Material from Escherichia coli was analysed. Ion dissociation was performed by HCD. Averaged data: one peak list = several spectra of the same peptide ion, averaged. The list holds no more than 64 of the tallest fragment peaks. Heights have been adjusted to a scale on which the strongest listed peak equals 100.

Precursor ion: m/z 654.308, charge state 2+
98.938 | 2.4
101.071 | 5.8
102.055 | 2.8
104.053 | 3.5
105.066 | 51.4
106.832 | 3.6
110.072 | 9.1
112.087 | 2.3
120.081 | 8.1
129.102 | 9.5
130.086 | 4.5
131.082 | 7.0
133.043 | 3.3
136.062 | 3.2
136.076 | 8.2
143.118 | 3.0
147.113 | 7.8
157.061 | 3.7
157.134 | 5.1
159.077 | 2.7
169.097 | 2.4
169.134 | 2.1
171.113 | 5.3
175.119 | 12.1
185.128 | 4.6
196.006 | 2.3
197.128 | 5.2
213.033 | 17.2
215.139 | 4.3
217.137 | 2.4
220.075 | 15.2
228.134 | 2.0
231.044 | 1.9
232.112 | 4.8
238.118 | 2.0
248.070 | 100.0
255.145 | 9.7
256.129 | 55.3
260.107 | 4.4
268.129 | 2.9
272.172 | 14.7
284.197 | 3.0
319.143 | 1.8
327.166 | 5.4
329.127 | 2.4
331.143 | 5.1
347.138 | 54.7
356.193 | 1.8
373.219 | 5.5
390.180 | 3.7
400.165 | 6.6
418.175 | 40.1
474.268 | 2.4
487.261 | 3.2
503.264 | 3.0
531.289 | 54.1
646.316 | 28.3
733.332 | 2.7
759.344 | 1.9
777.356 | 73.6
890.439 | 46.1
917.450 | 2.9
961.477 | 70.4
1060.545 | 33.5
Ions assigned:
175.119	y1 +R
272.172	y2 +P
373.219	y3 +T
474.268	y4 +T
531.289	y5 +G
646.316	y6 +D
890.439	y8 +IM
961.477	y9 +A
1060.545	y10 +V
248.070	b2 +SC[Carbamidomethyl]
347.138	b3 +V
418.175	b4 +A
255.145	y2-NH3
356.193	y3-NH3
329.127	b3-H2O
400.165	b4-H2O
220.075	a2
319.143	a3
390.180	a4
131.082	internal GT-CO
143.118	internal VA-CO
157.134	internal AI-CO
159.077	internal GT
171.113	internal VA
185.128	internal AI
232.112	internal C[Carbamidomethyl]V-CO
260.107	internal C[Carbamidomethyl]V
284.197	internal VAI
331.143	internal C[Carbamidomethyl]VA
104.053	immonium M
112.087	immonium R-NH3
133.043	immonium C(cam)
Likeliest peptide: SC[Carbamidomethyl]VAIMDGTTPR
How sure: 0.99
Theoretical neutral mass: 1306.6010 Da
Matched intensity: 64%
Cleavages seen: 9 of 11
Source protein: Chaperone protein DnaK (dnaK, P0A6Y8)
Protein positions: 14-25
Taxon: Escherichia coli
Stretches of unproven order: S1-C2, I5-M6